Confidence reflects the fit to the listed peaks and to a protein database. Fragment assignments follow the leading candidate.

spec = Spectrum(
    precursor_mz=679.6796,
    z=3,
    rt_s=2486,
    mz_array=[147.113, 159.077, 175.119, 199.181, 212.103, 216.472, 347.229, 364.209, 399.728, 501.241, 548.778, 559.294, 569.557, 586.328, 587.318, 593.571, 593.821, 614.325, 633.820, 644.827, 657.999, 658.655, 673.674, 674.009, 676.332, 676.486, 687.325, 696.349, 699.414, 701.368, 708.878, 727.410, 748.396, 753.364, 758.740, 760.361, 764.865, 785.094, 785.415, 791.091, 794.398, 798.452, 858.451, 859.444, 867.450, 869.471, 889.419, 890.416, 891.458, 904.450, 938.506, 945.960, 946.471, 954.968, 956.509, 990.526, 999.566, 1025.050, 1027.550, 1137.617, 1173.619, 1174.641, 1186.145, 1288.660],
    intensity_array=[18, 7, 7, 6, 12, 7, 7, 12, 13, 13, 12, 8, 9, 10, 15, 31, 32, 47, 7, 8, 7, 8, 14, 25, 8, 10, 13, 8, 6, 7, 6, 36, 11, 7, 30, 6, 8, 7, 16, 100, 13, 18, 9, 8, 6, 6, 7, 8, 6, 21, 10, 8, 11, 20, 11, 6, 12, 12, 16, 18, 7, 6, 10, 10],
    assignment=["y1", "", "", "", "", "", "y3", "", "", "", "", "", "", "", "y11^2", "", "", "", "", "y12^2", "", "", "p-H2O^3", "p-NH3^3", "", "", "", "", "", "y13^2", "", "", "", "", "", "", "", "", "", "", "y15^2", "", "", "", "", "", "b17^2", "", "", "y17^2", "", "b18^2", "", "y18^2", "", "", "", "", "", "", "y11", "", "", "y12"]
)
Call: KTGYGEIN(deam)GNAGEREISLK
How sure: 0.98
Modified residues: deamidation on N8 | Error: -0.2 ppm | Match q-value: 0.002 | Observed mass: 2036.017 Da

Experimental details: Sample species: Mus musculus. Sample conditions: strain: NRAS-mutated mouse melanoma cells; material: cultured melanoma cells; medium: HAM F-12 with 10% fetal bovine serum; extract: anti-ARAF immunoprecipitation, on-bead tryptic digest. Cleaved with trypsin. The peptide ions were fragmented by HCD; the mass spectrometer was Q Exactive HF-X.